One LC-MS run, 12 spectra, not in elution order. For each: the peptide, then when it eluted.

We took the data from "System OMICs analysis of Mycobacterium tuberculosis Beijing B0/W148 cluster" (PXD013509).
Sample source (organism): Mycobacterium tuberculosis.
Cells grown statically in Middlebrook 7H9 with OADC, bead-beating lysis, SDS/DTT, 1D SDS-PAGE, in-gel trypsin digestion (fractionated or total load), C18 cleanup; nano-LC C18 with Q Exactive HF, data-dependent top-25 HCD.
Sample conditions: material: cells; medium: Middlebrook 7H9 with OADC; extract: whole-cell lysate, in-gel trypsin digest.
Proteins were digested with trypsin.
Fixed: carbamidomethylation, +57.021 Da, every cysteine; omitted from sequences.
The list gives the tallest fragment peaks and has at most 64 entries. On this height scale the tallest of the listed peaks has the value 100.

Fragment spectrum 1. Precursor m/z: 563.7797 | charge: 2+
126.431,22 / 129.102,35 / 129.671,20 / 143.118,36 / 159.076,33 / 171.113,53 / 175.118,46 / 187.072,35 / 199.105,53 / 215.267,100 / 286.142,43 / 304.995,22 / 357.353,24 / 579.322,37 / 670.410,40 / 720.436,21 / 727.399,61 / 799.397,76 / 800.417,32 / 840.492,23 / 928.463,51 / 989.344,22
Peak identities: 175.12 -> y1 +R, 579.32 -> y4 +YQI, 799.40 -> y6 +GY, 928.46 -> y7 +E, 199.11 -> b2 +TP, 171.11 -> a2
Match: TPEGYYQIR (99%)
RT: 28.8 min

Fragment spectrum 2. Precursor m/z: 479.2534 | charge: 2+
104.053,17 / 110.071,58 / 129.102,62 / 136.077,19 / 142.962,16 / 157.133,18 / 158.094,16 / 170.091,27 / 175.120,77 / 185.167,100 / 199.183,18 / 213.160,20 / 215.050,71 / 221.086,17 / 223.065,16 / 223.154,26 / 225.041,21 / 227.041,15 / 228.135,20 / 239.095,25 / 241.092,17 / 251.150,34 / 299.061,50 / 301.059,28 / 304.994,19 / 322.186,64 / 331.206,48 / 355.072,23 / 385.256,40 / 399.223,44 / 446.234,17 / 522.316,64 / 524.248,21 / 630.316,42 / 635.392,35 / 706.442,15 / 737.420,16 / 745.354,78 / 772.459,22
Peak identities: 175.12 -> y1 +R, 331.21 -> y3 +GV, 446.23 -> y4 +D, 630.32 -> y6 +SP, 745.35 -> y7 +D, 213.16 -> b2 +LV, 158.09 -> y1-17, 185.17 -> a2
Match: LVDSPDGVR (99%)
Further peaks fit a co-eluting peptide: ALHIHPIR, 2+, precursor 478.79. Ions: 322.19 -> b3, 385.26 -> y3, 522.32 -> y4, 772.46 -> y6
RT: 17.9 min

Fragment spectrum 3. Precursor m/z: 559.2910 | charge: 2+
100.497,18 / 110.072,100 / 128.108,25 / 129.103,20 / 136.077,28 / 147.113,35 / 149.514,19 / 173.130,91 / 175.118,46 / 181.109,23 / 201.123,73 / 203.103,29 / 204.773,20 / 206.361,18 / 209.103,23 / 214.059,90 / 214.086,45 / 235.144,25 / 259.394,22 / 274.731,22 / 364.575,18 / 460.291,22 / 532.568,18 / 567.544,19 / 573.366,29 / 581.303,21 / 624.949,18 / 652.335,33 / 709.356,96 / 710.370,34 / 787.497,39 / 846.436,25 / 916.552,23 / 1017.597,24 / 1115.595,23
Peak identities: 175.12 -> y1 +R, 581.30 -> y5, 652.34 -> y6 +A, 709.36 -> y7 +G, 846.44 -> y8 +H, 201.12 -> b2 +SL, 173.13 -> a2, 181.11 -> internal AH-28, 209.10 -> internal AH, 110.07 -> immonium H
Match: SLAHGAASFTR (99%)
RT: 18.3 min

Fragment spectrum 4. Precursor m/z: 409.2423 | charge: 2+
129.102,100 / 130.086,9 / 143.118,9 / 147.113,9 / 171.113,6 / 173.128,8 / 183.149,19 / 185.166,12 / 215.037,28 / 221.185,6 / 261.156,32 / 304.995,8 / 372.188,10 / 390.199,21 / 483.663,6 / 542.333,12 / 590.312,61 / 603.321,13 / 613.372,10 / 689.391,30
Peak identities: 147.11 -> y1 +K, 261.16 -> y3 +GG, 390.20 -> y4 +E, 590.31 -> y6 +SI, 689.39 -> y7 +V, 129.10 -> y1-18, 130.09 -> y1-17, 372.19 -> y4-18
Match: KVSIEGGK (99%)
RT: 11.9 min

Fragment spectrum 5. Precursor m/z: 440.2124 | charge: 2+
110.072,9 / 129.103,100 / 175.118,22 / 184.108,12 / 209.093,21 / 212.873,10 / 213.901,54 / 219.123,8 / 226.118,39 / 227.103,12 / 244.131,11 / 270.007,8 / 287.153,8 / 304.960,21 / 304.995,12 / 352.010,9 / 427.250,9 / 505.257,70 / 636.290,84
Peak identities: 175.12 -> y1 +R, 505.26 -> y4 +AMQ, 636.29 -> y5 +M, 244.13 -> b2 +DK, 226.12 -> b2-18, 227.10 -> b2-17
Match: DKMAMQR (98%)
RT: 11.6 min

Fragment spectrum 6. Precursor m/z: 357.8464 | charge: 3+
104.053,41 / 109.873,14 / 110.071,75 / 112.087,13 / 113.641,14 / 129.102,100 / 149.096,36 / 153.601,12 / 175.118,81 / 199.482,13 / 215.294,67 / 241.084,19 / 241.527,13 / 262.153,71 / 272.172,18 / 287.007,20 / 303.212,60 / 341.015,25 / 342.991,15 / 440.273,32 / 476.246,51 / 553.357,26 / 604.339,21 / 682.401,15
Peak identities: 175.12 -> y1 +R, 303.21 -> y2 +K, 440.27 -> y3 +H, 553.36 -> y4 +L, 682.40 -> y5 +E, 104.05 -> immonium M, 110.07 -> immonium H, 112.09 -> immonium R-17
Match: MEEELHKR (99%)
RT: 11.1 min

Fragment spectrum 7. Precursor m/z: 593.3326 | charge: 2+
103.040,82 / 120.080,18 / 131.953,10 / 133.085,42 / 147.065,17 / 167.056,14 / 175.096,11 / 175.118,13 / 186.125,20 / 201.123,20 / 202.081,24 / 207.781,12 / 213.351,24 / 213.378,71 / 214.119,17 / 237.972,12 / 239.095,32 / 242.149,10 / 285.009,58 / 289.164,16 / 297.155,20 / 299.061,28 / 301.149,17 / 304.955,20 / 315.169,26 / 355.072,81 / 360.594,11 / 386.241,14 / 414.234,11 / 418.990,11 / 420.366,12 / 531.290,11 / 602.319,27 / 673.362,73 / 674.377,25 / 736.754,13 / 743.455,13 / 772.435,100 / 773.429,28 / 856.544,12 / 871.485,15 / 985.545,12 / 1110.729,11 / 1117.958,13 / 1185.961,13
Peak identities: 175.12 -> y1 +R, 289.16 -> y2 +N, 531.29 -> y4 +LE, 602.32 -> y5 +A, 673.36 -> y6 +A, 772.44 -> y7 +V, 871.49 -> y8 +V, 985.55 -> y9 +N, 201.12 -> b2 +LS, 315.17 -> b3 +N, 414.23 -> b4 +V, 297.16 -> b3-18, 386.24 -> a4, 242.15 -> internal VAA, 301.15 -> internal SNV
Match: LSNVVAALENR (99%)
RT: 44.5 min

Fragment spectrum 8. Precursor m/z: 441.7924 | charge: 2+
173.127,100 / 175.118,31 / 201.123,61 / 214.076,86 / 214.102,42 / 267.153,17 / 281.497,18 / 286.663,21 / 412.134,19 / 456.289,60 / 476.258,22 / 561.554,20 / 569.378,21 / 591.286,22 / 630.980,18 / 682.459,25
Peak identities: 175.12 -> y1 +R, 456.29 -> y4 +PAI, 569.38 -> y5 +L, 682.46 -> y6 +L, 201.12 -> b2 +SL, 173.13 -> a2
Match: SLLLPAIR (99%)
RT: 53.6 min

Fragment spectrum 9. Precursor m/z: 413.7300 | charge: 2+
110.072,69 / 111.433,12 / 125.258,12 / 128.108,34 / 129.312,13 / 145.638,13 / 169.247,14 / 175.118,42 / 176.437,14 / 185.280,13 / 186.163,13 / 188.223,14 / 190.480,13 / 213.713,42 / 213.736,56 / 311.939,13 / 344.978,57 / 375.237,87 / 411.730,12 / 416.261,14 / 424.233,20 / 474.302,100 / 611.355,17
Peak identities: 175.12 -> y1 +R, 375.24 -> y3 +SI, 474.30 -> y4 +V, 611.36 -> y5 +H, 110.07 -> immonium H
Match: AGSHVSIR (99%)
RT: 11.7 min

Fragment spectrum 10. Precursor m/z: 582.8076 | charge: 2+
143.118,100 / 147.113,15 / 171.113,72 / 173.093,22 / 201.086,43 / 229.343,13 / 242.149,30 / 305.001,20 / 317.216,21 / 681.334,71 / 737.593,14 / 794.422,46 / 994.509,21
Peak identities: 147.11 -> y1 +K, 317.22 -> y3 +GL, 681.33 -> y6 +GCF, 794.42 -> y7 +L, 994.51 -> y9 +AE, 171.11 -> b2 +GL, 242.15 -> b3 +A, 143.12 -> a2, 173.09 -> internal AE-28, 201.09 -> internal AE
Match: GLAELGCFGLK (99%)
RT: 63.6 min

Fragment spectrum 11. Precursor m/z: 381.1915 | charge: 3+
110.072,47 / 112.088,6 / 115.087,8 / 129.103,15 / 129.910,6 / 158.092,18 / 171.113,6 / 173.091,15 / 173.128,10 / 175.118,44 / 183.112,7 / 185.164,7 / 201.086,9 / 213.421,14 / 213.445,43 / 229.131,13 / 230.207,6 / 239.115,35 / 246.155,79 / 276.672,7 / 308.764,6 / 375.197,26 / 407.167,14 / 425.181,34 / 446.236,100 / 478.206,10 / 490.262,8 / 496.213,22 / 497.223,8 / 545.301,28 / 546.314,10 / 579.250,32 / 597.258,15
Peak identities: 175.12 -> y1 +R, 246.16 -> y2 +A, 375.20 -> y3 +E, 446.24 -> y4 +A, 545.30 -> y5 +V, 239.12 -> b2 +HT, 425.18 -> b4 +AD, 496.21 -> b5 +A, 597.26 -> b6 +T, 158.09 -> y1-17, 229.13 -> y2-17, 407.17 -> b4-18, 478.21 -> b5-18, 579.25 -> b6-18, 171.11 -> internal VA, 173.09 -> internal TA, 201.09 -> internal AE, 110.07 -> immonium H, 112.09 -> immonium R-17
Match: HTADATVAEAR (99%)
RT: 12.0 min

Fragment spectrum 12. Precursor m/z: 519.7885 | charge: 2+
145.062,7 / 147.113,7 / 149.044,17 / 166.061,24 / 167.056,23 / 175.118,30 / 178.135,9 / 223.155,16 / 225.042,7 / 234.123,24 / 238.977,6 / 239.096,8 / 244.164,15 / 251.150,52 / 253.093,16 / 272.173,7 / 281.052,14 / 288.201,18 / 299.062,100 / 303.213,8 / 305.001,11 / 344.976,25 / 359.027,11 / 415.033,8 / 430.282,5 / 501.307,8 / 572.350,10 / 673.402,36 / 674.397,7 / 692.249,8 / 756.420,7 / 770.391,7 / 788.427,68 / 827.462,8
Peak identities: 175.12 -> y1 +R, 430.28 -> y4 +GVV, 501.31 -> y5 +A, 572.35 -> y6 +A, 673.40 -> y7 +T, 788.43 -> y8 +D, 251.15 -> b2 +LH, 223.16 -> a2
Match: LHDTAAGVVR (99%)
RT: 15.8 min